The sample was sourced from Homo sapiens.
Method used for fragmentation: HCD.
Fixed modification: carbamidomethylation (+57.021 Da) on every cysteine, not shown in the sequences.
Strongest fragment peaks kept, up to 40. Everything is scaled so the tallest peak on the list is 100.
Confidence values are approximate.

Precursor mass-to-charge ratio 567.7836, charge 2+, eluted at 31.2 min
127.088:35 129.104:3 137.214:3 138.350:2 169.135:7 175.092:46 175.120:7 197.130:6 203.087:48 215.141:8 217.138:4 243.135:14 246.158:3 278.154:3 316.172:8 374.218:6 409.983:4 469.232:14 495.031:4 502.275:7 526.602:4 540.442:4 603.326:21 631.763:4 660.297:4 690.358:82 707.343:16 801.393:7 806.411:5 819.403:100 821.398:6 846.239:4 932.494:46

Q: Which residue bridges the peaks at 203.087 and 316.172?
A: Observed difference: 113.085. Matching residue: leucine or isoleucine (L/I). Residue mass: 113.084.

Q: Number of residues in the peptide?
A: 10 residues long.

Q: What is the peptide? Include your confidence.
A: AMIESTQQAR, 99%

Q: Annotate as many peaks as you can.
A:
175.092	a(2)
175.120	y(1)
203.087	b(2)
215.141	internal-IE-CO
243.135	internal-IE
246.158	y(2)
316.172	b(3)
374.218	y(3)
502.275	y(4)
603.326	y(5)
690.358	y(6)
801.393	y(7)-H2O
819.403	y(7)
932.494	y(8)

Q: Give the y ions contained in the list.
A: y1, y2, y3, y4, y5, y6, y7 and y8.

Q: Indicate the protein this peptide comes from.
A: Protein kinase C theta type (PRKCQ, Q04759), residues 293 to 302.

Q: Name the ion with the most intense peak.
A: Peak m/z 819.403 -> y(7): the last 7 residues (ESTQQAR), charge 1+.

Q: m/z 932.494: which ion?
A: The signal at m/z 932.494 is annotated y(8): the last 8 residues (IESTQQAR), charge 1+.